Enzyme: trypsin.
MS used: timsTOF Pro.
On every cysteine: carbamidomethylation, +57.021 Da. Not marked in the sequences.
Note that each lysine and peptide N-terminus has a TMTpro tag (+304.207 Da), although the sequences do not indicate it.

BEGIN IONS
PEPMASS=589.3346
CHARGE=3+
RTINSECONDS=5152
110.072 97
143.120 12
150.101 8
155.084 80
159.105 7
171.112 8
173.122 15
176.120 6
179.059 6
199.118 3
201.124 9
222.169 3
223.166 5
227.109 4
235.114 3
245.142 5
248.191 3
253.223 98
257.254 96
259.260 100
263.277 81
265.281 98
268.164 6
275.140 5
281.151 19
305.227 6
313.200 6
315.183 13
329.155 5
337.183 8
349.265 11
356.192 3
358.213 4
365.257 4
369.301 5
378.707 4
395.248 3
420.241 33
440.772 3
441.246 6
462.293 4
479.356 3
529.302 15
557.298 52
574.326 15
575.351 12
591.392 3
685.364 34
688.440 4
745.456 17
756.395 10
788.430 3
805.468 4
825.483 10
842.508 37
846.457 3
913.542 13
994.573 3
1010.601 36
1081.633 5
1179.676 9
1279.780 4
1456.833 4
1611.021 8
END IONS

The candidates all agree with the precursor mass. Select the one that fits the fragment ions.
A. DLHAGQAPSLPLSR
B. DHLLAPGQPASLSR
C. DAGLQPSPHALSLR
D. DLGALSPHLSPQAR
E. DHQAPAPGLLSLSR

Answer: E
Matched b and y ions per candidate: 1 for A, 2 for B, 1 for C, 1 for D and 12 for E.

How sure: very strong
Annotation:
575.351 → y5
688.440 → y6
745.456 → y7
842.508 → y8
913.542 → y9
1010.601 → y10
1081.633 → y11
420.241 → b1
557.298 → b2
685.364 → b3
756.395 → b4
378.707 → b4++
358.213 → y3-NH3
825.483 → y8-NH3
529.302 → a2
268.164 → internal PGL
110.072 → imm H